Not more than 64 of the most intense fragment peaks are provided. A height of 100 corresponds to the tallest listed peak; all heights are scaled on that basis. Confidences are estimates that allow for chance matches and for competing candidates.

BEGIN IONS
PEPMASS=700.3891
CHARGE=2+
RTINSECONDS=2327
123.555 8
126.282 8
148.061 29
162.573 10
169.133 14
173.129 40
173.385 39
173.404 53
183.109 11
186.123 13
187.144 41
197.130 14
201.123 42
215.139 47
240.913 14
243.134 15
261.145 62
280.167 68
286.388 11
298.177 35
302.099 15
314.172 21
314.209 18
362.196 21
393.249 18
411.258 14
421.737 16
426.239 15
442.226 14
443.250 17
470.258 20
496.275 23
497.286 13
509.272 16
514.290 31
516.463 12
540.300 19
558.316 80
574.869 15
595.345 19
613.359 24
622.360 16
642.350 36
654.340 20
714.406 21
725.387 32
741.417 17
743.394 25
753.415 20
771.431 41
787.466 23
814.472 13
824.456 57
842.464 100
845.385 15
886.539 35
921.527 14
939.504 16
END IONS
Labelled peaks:
| m/z | ion |
|---|---|
| 842.46 | b9 |
| 558.32 | y5 |
| 280.17 | int PVT-H2O |
| 261.15 | y2 |
| 824.46 | b9-H2O |
| 215.14 | int TI |
| 201.12 | b2 |
| 771.43 | b8 |
| 187.14 | int TI-CO |
| 173.13 | a2 |
| 298.18 | int PVT |
| 514.29 | b5 |
| 148.06 | y1 |
| 613.36 | b6 |
| 496.28 | b5-H2O |
| 714.41 | b7 |
| 362.20 | y3 |
| 314.17 | int LEA |
| 753.42 | b8-H2O |
| 595.35 | b6-H2O |
| 540.30 | y5-H2O |
| 314.21 | b3 |
| 443.25 | b4 |
| 243.13 | y2-H2O |
| 169.13 | int PV-CO |
| 197.13 | int PV |
| 814.47 | a9 |
Possible sequences:
#1 TVLEAVTGAPVTIE	99%
PTMs: none
Formula: C62H106N14O22
Explained intensity: 62%
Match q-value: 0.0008
Protein match: Phage tail protein (FEAC_09200, A0A0D8FVA9)
Position in protein: 99-112
Organism: Ferrimicrobium acidiphilum

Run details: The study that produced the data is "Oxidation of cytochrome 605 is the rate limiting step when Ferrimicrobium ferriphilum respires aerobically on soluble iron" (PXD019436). This sample is of Ferrimicrobium acidiphilum DSM 19497 origin. Experimental condition: run type: fraction series; strain: DSM 19497; material: cells; fraction: basic reverse phase fraction 09. Cleaved with trypsin. The spectra come from Orbitrap Fusion, and fragmentation was by HCD.